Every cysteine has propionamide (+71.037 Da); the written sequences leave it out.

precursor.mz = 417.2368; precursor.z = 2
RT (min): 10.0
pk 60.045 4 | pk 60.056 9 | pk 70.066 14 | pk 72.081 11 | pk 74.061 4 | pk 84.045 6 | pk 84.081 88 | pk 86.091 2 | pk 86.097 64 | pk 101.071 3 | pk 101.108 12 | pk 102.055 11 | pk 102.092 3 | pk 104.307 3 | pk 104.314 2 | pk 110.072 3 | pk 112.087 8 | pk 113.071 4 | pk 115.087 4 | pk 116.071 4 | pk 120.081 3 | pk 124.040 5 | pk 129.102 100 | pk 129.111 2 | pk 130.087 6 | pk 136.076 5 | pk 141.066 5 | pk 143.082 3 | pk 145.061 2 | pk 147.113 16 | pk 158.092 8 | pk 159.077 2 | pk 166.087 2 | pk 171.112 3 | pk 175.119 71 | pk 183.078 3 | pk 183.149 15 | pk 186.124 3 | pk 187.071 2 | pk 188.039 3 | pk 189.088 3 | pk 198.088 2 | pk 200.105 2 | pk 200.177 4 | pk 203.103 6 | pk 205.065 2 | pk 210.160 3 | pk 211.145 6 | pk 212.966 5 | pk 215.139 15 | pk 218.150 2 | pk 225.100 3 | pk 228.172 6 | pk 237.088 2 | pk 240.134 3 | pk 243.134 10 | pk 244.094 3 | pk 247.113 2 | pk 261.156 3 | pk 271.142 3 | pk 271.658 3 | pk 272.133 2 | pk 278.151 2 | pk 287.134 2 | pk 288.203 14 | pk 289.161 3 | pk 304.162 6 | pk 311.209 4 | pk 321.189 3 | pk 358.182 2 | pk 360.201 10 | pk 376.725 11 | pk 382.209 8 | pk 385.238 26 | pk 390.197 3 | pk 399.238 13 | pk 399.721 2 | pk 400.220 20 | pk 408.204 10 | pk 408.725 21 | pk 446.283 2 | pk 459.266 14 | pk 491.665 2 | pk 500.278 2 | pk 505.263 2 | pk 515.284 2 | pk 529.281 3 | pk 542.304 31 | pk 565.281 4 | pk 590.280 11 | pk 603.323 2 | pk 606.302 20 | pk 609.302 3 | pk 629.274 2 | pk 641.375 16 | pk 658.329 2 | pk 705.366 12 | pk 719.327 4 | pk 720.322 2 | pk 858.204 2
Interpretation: KVM(ox)VANR
Chance of being right: 99%
Other candidates: none in contention
Modified residues: oxidation on M3 | Theoretical neutral mass: 832.4589 Da | Precursor mass error: +0.2 ppm | Share of listed intensity explained: 42% | Bond coverage: 6 of 6
Fragment assignments: 175.119 [y1], 289.161 [y2], 360.201 [y3], 459.266 [y4], 606.302 [y5], 705.366 [y6], 228.172 [b2], 158.092 [y1-NH3], 272.133 [y2-NH3], 542.304 [y5-CH4SO], 641.375 [y6-CH4SO], 210.160 [b2-H2O], 211.145 [b2-NH3], 311.209 [b3-CH4SO], 358.182 [b3-NH3], 101.108 [a1], 200.177 [a2], 385.238 [parent-CH4SO²⁺], 408.725 [parent-NH3²⁺], 72.081 [imm V], 84.081 [imm K-NH3], 112.087 [imm R-NH3]

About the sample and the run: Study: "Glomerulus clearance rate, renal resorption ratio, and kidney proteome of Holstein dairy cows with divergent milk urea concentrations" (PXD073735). Sampled organism(s): Bos taurus. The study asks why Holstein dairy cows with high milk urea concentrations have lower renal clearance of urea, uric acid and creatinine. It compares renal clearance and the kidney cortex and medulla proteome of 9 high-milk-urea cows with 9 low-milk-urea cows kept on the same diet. Recorded for this sample: strain: German Holstein; material: kidney cortex and medulla; medium: total mixed ration, 15% crude protein. Peptides were produced with trypsin as the protease. The mass spectrometer used for acquisition was Q Exactive HF.